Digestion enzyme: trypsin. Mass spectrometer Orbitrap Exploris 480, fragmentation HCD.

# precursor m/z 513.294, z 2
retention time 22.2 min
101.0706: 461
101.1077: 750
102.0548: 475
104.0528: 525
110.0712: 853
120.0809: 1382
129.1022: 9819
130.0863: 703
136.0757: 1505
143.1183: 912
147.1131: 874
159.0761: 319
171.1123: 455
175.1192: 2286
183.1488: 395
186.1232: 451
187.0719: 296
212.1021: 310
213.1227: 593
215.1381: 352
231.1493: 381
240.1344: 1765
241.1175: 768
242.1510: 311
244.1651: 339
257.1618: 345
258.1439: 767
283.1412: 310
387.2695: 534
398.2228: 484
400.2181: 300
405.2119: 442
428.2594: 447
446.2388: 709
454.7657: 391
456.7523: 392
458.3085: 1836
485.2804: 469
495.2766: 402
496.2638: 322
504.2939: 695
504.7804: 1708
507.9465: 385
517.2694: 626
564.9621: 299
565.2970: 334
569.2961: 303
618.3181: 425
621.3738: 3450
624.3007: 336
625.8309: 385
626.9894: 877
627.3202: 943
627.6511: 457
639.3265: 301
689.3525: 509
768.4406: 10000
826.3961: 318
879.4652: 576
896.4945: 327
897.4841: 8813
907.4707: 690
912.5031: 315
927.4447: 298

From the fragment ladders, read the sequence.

The precursor m/z of 513.294 at charge 2+ translates to a neutral mass of 1024.573 Da.

In the y series, reading runs from the C-terminus and begins at water plus a proton (19.018):
y1 175.1192: +156.1014 = R
y3 387.2695: +212.1503 = maybe L/I + V; order not shown
y4 458.3085: +71.0390 = A
y5 621.3738: +163.0653 = Y
y6 768.4406: +147.0668 = F
y7 897.4841: +129.0435 = E
Last y ion to whole peptide (MH+): 128.10 = K

b ladder, read from the N-terminal end, beginning with a proton (1.007):
b2 258.1439: +257.1366 = maybe E + K, or R + T; order not shown
b3 405.2119: +147.0680 = F

These singly charged ions give only part of the sequence: KEFYA<gap 212.1503>R.

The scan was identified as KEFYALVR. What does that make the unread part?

- LV: calculated 212.152, observed 212.1503
Whole peptide: calculated 1024.571 Da, measured 1024.573.

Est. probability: 0.99
Fragment matches:
175.1192 → y1
387.2695 → y3
458.3085 → y4
621.3738 → y5
768.4406 → y6
897.4841 → y7
258.1439 → b2
405.2119 → b3
257.1618 → y2-NH3
879.4652 → y7-H2O
240.1344 → b2-H2O
241.1175 → b2-NH3
101.1077 → a1
504.2939 → prec-H2O²⁺
504.7804 → prec-NH3²⁺
102.0548 → imm E
120.0809 → imm F
136.0757 → imm Y